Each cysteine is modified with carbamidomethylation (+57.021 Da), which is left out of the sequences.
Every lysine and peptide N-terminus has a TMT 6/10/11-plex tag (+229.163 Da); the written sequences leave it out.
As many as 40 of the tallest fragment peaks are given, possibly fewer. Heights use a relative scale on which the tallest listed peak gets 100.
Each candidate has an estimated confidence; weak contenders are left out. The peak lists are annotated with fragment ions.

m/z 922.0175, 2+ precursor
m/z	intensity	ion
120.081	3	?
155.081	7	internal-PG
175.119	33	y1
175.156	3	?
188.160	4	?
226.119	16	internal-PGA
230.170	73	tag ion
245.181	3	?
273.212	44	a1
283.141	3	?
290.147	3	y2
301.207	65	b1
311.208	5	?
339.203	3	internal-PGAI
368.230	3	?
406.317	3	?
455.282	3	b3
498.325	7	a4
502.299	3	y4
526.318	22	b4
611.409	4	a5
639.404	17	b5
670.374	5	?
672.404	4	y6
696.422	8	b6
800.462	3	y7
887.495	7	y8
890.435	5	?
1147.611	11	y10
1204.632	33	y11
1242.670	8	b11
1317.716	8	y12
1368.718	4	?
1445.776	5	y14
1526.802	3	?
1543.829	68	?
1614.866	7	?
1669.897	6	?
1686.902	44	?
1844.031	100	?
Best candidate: APGAIGPYSQAVLVDR (99%)
Modifications: only the fixed ones; Chemical formula: C80[13C]4H136N21[15N]O24; Mass error: +0.1 ppm; Bond coverage: 13 of 15; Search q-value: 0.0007; Species: Homo sapiens; Precursor neutral mass: 1842.020 Da; Order taken from the database: P7-Y8, L13-V14

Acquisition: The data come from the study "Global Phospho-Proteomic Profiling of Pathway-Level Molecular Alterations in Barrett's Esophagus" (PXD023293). The biological source of the sample is Homo sapiens. Sample conditions: material: esophageal biopsy; multiplexed: Barrett's esophagus, paired adjacent normal and non-Barrett's control biopsies. The peptides result from digestion with trypsin. Data acquired on Q Exactive HF-X. Note that fragments of known charge are reported as if singly charged.